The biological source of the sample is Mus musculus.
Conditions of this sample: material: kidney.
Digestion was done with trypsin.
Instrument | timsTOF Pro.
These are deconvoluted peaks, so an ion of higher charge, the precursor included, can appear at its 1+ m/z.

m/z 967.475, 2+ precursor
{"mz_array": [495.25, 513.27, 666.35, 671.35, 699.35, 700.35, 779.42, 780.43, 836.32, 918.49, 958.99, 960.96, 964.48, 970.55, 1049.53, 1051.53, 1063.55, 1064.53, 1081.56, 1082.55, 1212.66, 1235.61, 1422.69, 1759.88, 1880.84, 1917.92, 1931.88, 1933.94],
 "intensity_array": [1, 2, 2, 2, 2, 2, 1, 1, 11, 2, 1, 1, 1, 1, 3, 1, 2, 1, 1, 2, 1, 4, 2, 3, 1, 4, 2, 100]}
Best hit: SSGPALWWMNGSGK[hydroxyisobutyryl]EIK 25%; or SSGPALWWMNGSGKEIK[hydroxyisobutyryl] 5%
What each peak is (best match): {"b6-H2O": 495.25, "b6": 513.27, "a7": 671.35, "b7": 699.35, "y8": 918.49, "y9": 1049.53, "y10": 1235.61, "y15": 1759.88, "p": 1933.94}